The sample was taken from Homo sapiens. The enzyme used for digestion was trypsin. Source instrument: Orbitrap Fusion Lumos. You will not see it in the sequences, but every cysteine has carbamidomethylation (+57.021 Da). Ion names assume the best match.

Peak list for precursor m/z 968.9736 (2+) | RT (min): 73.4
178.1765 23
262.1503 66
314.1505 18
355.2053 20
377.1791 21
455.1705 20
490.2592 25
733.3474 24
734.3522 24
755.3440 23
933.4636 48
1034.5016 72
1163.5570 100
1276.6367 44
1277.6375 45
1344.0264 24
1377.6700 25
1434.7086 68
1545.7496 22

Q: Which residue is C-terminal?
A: The residue is arginine (R).

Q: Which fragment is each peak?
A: 262.1503 is y2 | 377.1791 is y3 | 490.2592 is y4 | 733.3474 is y6 | 933.4636 is y8 | 1034.5016 is y9 | 1163.5570 is y10 | 1276.6367 is y11 | 1277.6375 is y11 isotope | 1377.6700 is y12 | 1434.7086 is y13 | 1545.7496 is y14-NH3

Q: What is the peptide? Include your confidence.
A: LSSSQGTIETSLQDIDSR
Reliability: 0.99

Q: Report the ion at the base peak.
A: The ion y10 accounts for m/z 1163.5570: the last 10 residues (ETSLQDIDSR), charge 1+.